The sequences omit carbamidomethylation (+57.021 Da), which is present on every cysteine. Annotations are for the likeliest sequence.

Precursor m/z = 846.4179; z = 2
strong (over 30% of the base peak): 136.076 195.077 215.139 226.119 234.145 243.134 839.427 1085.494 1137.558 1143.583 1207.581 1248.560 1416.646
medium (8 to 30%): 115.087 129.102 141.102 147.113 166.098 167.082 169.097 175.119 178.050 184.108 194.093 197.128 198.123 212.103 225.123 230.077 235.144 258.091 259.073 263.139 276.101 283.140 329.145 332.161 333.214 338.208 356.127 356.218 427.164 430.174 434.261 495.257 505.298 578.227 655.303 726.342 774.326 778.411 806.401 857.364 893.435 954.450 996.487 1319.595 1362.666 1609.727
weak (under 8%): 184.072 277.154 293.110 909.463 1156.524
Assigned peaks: y1-H2O 129.10; y1 147.11; a2 215.14; b2-H2O 225.12; y2 234.15; b2 243.13; internal PNA 283.14; y3 333.21; b3-H2O 338.21; b3 356.22; internal PNAM(ox) 430.17; y4 434.26; y5 505.30; y7 778.41; y9 996.49; y11-CH4SO 1143.58; y11 1207.58; y12-NH3 1319.60
Peptide call: EILEPNAM(ox)CLATVSK
Confidence: very high, 99%
Mods: oxidation on M8 | Elemental formula: C71H122N18O25S2 | Calculated monoisotopic mass: 1690.8270 Da | Precursor error: -3.4 ppm | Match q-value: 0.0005 | Order taken from the database: E1-I2, P5-N6, A7-M8, C9-L10

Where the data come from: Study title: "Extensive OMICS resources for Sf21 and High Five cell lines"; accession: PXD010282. The study covers Spodoptera frugiperda and Trichoplusia ni. Sample details: strain: Sf21; material: cells; extract: tryptic peptides, high pH reversed-phase prefractionated; method: MaxQuant Andromeda peak list, HCD FTMS. Enzyme used for proteolysis: trypsin. Note that fragments of known charge are reported as if singly charged.